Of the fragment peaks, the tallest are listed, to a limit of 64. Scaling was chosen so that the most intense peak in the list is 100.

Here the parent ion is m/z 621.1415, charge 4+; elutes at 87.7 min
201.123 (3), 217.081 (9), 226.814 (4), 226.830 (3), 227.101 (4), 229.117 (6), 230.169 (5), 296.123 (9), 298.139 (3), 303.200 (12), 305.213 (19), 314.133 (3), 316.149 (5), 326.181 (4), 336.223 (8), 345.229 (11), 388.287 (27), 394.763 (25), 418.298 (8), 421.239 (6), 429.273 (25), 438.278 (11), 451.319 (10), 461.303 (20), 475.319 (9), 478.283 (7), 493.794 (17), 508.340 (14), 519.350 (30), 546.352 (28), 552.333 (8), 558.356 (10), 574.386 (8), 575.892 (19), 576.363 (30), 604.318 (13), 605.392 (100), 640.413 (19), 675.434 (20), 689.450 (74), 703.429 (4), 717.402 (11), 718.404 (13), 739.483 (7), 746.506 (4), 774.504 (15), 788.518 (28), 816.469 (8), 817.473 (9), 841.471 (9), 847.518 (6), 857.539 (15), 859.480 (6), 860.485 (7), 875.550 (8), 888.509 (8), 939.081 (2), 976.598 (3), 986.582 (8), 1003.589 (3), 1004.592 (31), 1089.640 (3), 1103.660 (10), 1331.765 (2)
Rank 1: (+304.21)-IGTLVSEVVEIK(+304.21)PGK(+304.21) [very strong]
Molecular formula: C95[13C]21H200N20[15N]6O31
Theoretical neutral mass: 2480.5399 Da
Protein: DUF3108 domain-containing protein (Bd1501, Q6MMX2)
Species: Bdellovibrio bacteriovorus
Measured neutral mass: 2480.537 Da
Order not shown by the fragments: none
Identified fragments: 201.123: internal EV-28; 217.081: internal SE; 229.117: internal EV; 298.139: internal VSE-18; 303.200: y(3)^2; 305.213: cleaved tag; 316.149: internal VSE; 418.298: b(1); 451.319: y(1); 475.319: b(2); 508.340: y(2); 519.350: y(4)^2; 558.356: b(3)-18; 575.892: y(5)^2; 576.363: b(3); 605.392: y(3); 640.413: y(6)^2; 675.434: internal EIK(+304.21); 689.450: b(4); 739.483: y(8)^2; 774.504: internal VEIK(+304.21); 788.518: b(5); 847.518: y(10)^2; 857.539: b(6)-18; 875.550: b(6); 939.081: b(12)^2; 976.598: a(7); 986.582: b(7)-18; 1004.592: b(7); 1103.660: b(8); 1331.765: b(10)
Another precursor seems to contribute: (+304.21)-VAAPESLAVLFNPAR, 3+, precursor 620.36. Ions: 546.352: b(3); 604.318: y(5); 717.402: y(6); 816.469: y(7); 859.480: b(6)

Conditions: Sample from Bdellovibrio bacteriovorus HD100. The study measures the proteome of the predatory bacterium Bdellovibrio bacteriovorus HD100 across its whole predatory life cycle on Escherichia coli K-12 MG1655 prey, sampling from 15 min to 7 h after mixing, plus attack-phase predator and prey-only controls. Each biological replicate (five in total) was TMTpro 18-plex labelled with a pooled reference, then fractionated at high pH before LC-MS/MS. Conditions of this sample: strain: HD100 and K-12 MG1655; material: cell pellet; genotype: wild type; medium: Ca/HEPES buffer. Proteins were cut into peptides with trypsin. Note that the instrument was Orbitrap Fusion Lumos.